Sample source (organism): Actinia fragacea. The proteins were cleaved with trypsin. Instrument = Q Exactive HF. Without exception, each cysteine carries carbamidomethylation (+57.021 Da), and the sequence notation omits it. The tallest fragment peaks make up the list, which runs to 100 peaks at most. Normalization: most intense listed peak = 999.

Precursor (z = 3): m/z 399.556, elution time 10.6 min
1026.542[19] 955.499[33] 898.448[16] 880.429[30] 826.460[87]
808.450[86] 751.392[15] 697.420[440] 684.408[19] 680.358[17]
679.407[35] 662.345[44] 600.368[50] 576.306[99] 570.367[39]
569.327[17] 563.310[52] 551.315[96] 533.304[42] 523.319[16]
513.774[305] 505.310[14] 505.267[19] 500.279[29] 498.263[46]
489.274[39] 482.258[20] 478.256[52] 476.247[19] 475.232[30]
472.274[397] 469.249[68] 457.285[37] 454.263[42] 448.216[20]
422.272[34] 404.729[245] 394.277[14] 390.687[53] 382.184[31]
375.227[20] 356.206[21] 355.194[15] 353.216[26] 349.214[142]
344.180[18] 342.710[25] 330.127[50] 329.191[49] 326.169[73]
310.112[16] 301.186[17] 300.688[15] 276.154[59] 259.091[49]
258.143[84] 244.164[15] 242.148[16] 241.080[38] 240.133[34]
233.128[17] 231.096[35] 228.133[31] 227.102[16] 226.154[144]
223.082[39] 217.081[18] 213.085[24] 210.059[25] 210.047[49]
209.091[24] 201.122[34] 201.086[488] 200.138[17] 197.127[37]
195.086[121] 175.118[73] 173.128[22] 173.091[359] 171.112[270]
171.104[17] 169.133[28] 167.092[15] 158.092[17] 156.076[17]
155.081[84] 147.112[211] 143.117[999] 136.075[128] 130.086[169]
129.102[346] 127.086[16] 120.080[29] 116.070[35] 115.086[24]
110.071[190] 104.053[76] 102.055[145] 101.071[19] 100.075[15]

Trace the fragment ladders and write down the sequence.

The precursor's neutral mass is 1195.646 Da, given m/z 399.556 and charge 3+.

y-ion series, C-terminus onward, starting at 19.018 (water plus a proton):
y1 147.112: +128.094 = K
y2 276.154: +129.042 = E
y4 472.274: +196.120 = a gap that fits P + V (order open)
y5 600.368: +128.094 = K
y6 697.420: +97.052 = P
y7 826.460: +129.040 = E
y8 955.499: +129.039 = E
y9 1026.542: +71.043 = A
Whole peptide (MH+) minus the last y ion: 170.11 = a gap that fits A + V, or G + L/I (order open)

Stepping through the b ions from the N-terminus, beginning from a proton (1.007):
b2 171.112: +170.105 = a gap that fits A + V, or G + L/I (order open)
b3 242.148: +71.036 = A

That gives [170.105]AEEPK[196.120]EK; these steps do not settle the rest.

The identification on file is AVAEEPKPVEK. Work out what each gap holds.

170.105 = AV (calculated 170.106)
196.120 = PV (calculated 196.121)
Its calculated mass is 1195.645 Da, and the precursor gives 1195.646.

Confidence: 99%
Fragment ions:
102.055: immonium E
129.102: y1-H2O
130.086: y1-NH3
143.117: a2
147.112: y1
169.133: internal PV-CO
171.112: b2
173.091: internal AE-CO
197.127: internal PV
201.086: internal AE
209.091: internal EP-H2O
226.154: internal PK
227.102: internal EP
231.096: internal EE-CO
241.080: internal EE-H2O
242.148: b3
258.143: y2-H2O
259.091: internal EE
276.154: y2
300.688: y5(2+)
326.169: internal PVE
330.127: internal AEE
349.214: y6(2+)
355.194: internal EPK
404.729: y7-H2O(2+)
422.272: internal PKPV
454.263: y4-H2O
469.249: y8-H2O(2+)
472.274: y4
478.256: y8(2+)
513.774: y9(2+)
551.315: internal PKPVE
563.310: y10(2+)
600.368: y5
679.407: y6-H2O
697.420: y6
808.450: y7-H2O
826.460: y7
955.499: y8
1026.542: y9